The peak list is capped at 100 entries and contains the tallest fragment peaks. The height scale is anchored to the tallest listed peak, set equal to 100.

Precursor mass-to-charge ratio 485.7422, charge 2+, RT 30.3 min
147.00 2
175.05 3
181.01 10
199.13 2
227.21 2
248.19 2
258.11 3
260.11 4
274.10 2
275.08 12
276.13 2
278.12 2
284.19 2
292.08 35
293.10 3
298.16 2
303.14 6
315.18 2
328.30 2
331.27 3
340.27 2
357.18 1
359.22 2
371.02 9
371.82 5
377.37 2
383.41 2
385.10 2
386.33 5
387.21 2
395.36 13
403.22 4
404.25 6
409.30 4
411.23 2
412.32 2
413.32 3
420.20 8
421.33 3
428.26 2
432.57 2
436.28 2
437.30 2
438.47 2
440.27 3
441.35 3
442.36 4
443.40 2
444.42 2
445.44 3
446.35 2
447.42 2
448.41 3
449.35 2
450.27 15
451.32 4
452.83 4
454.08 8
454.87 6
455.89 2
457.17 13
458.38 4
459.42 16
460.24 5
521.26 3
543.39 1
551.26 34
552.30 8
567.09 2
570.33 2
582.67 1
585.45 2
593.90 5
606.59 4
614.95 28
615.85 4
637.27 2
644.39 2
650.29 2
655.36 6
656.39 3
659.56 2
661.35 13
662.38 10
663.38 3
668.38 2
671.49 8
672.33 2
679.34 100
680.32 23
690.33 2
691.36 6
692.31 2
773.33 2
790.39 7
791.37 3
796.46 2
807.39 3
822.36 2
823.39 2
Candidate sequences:
#1 YQQTFQR, almost certain, 99%
PTMs: none
Theoretical neutral mass: 969.4668 Da
Bonds covered: 6 of 6
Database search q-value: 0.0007
Protein's organism: Mesomycoplasma hyopneumoniae
Order not fixed by the main ion series: none
Peaks accounted for:
175.05,y1
274.10,b2-H2O
275.08,b2-NH3
292.08,b2
303.14,y2
395.36,y6-H2O 2+
403.22,b3-NH3
420.20,b3
421.33,b3 iso1
450.27,y3
451.32,y3 iso1
521.26,b4
551.26,y4
552.30,y4 iso1
661.35,y5-H2O
668.38,b5
679.34,y5
680.32,y5 iso1
790.39,y6-NH3
791.37,y6-NH3 iso1
807.39,y6

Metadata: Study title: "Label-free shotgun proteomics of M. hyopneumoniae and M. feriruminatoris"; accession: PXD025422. Species listed for the study: Mesomycoplasma hyopneumoniae 232 and Mycoplasma feriruminatoris. The sample: strain: 232; material: cells; medium: Hayflick medium without glucose with 0.5% sodium pyruvate; time: 48 h growth. The peptides come from proteins digested with trypsin. Tandem mass spectra were obtained on LTQ Orbitrap Velos by means of CID fragmentation. Fragment masses are of low resolution, good to about 0.5 m/z.